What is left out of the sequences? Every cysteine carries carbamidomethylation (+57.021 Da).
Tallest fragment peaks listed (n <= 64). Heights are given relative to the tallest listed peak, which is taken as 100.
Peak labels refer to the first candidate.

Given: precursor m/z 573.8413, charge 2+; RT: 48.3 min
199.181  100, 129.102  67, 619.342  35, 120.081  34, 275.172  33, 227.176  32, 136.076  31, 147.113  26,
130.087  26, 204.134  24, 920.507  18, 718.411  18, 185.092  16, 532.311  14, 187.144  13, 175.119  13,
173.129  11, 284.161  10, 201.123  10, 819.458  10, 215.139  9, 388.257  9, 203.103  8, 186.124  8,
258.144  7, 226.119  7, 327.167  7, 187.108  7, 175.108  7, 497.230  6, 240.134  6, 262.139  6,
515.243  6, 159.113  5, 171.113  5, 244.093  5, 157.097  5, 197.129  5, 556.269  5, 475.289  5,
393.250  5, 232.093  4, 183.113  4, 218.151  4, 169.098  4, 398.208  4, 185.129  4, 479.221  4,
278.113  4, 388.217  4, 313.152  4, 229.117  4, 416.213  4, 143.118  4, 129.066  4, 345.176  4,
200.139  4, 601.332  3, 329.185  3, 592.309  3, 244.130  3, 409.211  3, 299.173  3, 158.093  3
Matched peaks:
a2 199.181
y1-H2O 129.102
y7 619.342
y3 275.172
b2 227.176
y1 147.113
y1-NH3 130.087
y2 204.134
y10 920.507
y8 718.411
int TT-H2O 185.092
y6 532.311
int IT-CO 187.144
int TV-CO 173.129
int TV 201.123
y9 819.458
int IT 215.139
y4 388.257
int TT 203.103
y2-H2O 186.124
y3-NH3 258.144
int VSG-H2O 226.119
y2-NH3 187.108
int TT-CO 175.108
int IT-H2O 197.129
y5 475.289
int SGS 232.093
int TV-H2O 183.113
int IA 185.129
int AG 129.066
int TVSG 345.176
y7-H2O 601.332
int GSIA 329.185
int VSG 244.130
Peptide matches:
* LITTVSGSIAGK	firm, 99%
Monoisotopic mass: 1145.6656 Da | Intensity explained: 73% | Backbone bonds with an ion: 10 of 11 | Species: Treponema denticola | Precursor neutral mass: 1145.668 Da

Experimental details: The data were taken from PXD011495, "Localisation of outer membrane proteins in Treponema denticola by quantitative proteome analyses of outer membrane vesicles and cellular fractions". The specimen is from Treponema denticola ATCC 35405. Sample details: strain: ATCC 35405. Digestion was done with trypsin. Instrument used: Q Exactive. Fragmentation used: HCD.